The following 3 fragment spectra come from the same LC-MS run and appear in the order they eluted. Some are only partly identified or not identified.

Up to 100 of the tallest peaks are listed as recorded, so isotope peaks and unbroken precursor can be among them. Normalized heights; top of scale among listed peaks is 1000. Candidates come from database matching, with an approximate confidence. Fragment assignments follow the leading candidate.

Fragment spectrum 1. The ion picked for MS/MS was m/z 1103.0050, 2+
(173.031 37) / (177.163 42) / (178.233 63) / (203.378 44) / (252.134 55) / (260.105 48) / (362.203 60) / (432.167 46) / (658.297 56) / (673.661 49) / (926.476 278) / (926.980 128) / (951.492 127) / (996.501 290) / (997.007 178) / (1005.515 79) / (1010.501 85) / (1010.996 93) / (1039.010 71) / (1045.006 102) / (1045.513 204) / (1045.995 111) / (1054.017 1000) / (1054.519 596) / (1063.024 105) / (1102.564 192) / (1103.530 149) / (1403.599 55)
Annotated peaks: -
Best candidate: no peptide assigned
Neutral mass: 2203.995 Da

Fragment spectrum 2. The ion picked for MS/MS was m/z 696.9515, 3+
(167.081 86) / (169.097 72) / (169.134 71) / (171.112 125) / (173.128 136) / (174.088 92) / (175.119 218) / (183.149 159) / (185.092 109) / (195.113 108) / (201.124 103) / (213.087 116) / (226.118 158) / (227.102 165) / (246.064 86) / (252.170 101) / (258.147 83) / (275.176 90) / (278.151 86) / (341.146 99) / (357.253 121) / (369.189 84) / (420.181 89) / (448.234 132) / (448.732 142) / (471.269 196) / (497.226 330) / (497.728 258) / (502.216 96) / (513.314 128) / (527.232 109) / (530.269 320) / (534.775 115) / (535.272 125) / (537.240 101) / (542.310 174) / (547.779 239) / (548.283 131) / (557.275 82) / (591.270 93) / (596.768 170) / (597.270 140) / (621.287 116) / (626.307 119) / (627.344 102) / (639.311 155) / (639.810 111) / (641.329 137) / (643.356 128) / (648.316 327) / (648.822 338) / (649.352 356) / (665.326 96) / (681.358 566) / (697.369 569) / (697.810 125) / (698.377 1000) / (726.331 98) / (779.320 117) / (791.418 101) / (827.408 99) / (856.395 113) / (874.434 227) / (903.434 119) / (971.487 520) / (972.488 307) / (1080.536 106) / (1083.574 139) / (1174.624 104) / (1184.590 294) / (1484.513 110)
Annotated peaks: -
Best candidate: not identified
Neutral mass: 2087.833 Da

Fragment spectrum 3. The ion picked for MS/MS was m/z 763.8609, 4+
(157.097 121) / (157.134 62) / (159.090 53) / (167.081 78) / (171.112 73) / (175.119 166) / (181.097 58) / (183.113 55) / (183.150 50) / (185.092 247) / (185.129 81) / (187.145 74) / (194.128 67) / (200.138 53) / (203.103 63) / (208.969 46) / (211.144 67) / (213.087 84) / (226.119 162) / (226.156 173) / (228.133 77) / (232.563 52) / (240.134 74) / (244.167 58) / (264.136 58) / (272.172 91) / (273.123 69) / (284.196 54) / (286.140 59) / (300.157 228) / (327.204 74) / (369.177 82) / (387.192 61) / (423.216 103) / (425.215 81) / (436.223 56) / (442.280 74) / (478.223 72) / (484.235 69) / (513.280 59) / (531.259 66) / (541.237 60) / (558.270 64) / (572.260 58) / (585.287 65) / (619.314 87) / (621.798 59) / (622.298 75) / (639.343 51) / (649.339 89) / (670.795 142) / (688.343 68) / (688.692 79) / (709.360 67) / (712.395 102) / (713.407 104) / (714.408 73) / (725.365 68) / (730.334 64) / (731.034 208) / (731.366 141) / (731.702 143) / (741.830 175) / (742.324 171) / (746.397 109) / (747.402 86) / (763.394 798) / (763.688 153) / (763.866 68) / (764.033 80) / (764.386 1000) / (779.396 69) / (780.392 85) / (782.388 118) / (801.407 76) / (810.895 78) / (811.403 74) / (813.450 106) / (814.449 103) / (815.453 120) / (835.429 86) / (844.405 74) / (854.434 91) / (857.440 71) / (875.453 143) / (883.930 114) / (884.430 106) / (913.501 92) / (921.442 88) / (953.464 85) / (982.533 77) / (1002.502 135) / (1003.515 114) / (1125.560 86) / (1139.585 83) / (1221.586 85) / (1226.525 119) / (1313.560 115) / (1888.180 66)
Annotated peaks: 203.10 y2 +SP, 300.16 y3 +P, 387.19 y4 +S, 484.24 y5 +P, 585.29 y6 +T, 228.13 b2 +QV, 327.20 b3 +V, 619.31 b5 +EY, 782.39 b6 +Y, 185.09 y2-H2O, 369.18 y4-H2O, 1221.59 b11-NH3, 200.14 a2, 763.87 prec⁴⁺
Best candidate: QVVEYYASQGIS[Phospho]PGAPRPSTPAMTPSPSP
Match probability: 0.40
Runners-up: QVVEYYASQGISPGAPRPST[Phospho]PAMTPSPSP - 0.15; QVVEYYAS[Phospho]QGISPGAPRPSTPAMTPSPSP - 0.10; QVVEYY[Phospho]ASQGISPGAPRPSTPAMTPSPSP - 0.10
The peaks do not settle the modification site.
Neutral mass: 3051.414 Da

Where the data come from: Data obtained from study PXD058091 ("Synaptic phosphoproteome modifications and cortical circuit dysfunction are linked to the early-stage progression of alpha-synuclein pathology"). Organism: Mus musculus. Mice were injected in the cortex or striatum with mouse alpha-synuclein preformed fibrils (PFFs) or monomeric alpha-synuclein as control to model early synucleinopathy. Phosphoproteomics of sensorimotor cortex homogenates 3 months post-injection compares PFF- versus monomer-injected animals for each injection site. The sample: strain: C57; material: sensorimotor cortex homogenate; treatment: alpha-synuclein preformed fibrils; time: 3 months post-injection; extract: phosphopeptide enrichment (PolyMAC). Digestion was done with trypsin. The mass spectrometer used was Orbitrap Fusion Lumos, with HCD as the fragmentation method.